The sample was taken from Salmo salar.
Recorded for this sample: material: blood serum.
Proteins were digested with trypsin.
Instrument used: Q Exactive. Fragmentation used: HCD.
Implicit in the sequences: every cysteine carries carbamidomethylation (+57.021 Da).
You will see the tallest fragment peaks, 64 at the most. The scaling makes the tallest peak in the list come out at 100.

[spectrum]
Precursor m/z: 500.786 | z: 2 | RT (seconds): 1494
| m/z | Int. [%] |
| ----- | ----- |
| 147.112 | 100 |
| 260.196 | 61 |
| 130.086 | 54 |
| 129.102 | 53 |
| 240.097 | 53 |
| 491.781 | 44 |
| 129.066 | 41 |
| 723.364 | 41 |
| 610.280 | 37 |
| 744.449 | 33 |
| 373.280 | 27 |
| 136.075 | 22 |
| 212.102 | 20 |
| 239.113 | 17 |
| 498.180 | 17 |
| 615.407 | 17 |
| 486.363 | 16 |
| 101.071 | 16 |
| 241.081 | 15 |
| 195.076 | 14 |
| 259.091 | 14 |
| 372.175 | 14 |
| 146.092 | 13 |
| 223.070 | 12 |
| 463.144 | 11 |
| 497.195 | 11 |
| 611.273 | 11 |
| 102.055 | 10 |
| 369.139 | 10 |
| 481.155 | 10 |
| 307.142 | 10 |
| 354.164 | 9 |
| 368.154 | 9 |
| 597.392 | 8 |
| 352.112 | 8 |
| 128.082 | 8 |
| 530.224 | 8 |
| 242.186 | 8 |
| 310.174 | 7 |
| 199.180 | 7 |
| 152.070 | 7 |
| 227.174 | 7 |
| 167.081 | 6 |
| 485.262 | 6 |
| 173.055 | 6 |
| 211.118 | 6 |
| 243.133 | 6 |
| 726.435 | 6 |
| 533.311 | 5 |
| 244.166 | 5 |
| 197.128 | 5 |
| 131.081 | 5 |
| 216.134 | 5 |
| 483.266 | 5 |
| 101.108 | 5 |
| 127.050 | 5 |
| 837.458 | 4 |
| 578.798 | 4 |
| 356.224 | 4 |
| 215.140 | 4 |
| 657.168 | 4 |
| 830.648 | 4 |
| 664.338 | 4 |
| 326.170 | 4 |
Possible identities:
1) QQEELLLK (99%)
Modifications: none
Formula: C44H77N11O15
Monoisotopic mass: 999.5601 Da
Share of listed intensity explained: 72%
Cleavages seen: 6 of 7
Ions assigned:
| m/z | ion |
|---|---|
| 101.071 | a1 |
| 101.108 | K immonium |
| 102.055 | E immonium |
| 129.102 | y1-H2O |
| 130.086 | y1-NH3 |
| 147.112 | y1 |
| 199.180 | int(LL-CO) |
| 215.140 | int(EL-CO) |
| 227.174 | int(LL) |
| 239.113 | b2-H2O |
| 240.097 | b2-NH3 |
| 241.081 | int(EE-H2O) |
| 242.186 | y2-H2O |
| 243.133 | int(EL) |
| 259.091 | int(EE) |
| 260.196 | y2 |
| 354.164 | int(EEL-H2O) |
| 368.154 | b3-H2O |
| 369.139 | b3-NH3 |
| 372.175 | int(EEL) |
| 373.280 | y3 |
| 485.262 | int(EELL) |
| 486.363 | y4 |
| 491.781 | p-H2O²⁺ |
| 497.195 | b4-H2O |
| 498.180 | b4-NH3 |
| 597.392 | y5-H2O |
| 610.280 | b5-H2O |
| 615.407 | y5 |
| 723.364 | b6-H2O |
| 726.435 | y6-H2O |
| 744.449 | y6 |